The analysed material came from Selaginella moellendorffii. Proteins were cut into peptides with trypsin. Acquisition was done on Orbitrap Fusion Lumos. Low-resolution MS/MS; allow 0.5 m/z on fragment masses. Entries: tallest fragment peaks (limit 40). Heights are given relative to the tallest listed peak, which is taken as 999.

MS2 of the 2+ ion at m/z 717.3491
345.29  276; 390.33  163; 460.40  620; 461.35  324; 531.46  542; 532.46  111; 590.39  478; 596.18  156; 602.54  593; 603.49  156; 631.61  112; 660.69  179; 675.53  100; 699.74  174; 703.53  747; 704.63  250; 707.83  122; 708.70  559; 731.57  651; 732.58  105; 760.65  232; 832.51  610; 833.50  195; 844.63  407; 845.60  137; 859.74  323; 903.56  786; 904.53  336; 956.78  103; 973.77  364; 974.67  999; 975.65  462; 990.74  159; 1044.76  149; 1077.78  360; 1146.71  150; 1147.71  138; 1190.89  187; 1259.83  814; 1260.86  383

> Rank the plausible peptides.
[Acetyl]-AEFAEIEAADGIR 99%

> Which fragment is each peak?
- 345.29: y3 +GIR
- 460.40: y4 +D
- 531.46: y5 +A
- 602.54: y6 +A
- 731.57: y7 +E
- 844.63: y8 +I
- 973.77: y9 +E
- 1044.76: y10 +A
- 390.33: b3 +[Acetyl]-AEF
- 590.39: b5 +AE
- 703.53: b6 +I
- 832.51: b7 +E
- 903.56: b8 +A
- 974.67: b9 +A
- 1146.71: b11 +DG
- 1259.83: b12 +I
- 675.53: a6
- 708.70: precursor-H2O++
- 532.46: y5 13C
- 603.49: y6 13C
- 704.63: b6 13C
- 732.58: y7 13C
- 833.50: b7 13C
- 845.60: y8 13C
- 904.53: b8 13C
- 975.65: b9 13C
- 1147.71: b11 13C
- 1260.86: b12 13C

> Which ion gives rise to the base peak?
The m/z 974.67 peak is b9, meaning the first 9 residues (AEFAEIEAA), charge 1+.

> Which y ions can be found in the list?
y3, y4, y5, y6, y7, y8, y9 and y10.